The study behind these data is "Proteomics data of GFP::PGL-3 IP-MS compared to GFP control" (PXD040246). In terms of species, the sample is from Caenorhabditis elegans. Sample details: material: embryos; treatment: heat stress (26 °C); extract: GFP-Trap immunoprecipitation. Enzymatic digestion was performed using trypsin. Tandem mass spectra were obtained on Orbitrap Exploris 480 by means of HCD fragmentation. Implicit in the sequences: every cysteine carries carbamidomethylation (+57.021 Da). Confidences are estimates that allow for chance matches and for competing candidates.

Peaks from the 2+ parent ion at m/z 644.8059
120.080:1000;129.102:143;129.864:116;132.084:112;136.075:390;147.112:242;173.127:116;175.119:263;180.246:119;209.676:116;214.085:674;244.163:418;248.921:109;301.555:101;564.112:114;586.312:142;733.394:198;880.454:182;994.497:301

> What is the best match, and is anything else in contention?
#1 FM[Oxidation]NFFDLNPK (firm)

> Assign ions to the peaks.
120.080,immonium F
244.163,y2
994.497,y8
147.112,y1
733.394,y6
880.454,y7
129.102,y1-H2O
586.312,y5

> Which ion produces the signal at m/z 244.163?
m/z 244.163: y2, the last 2 residues (PK), charge 1+.

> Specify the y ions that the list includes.
y1, y2, y5, y6, y7 and y8.

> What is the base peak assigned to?
The identity of the m/z 120.080 peak is immonium F: the immonium ion of phenylalanine.

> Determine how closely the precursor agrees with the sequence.
That is an error of +1.1 ppm, since the calculated m/z is 644.8052.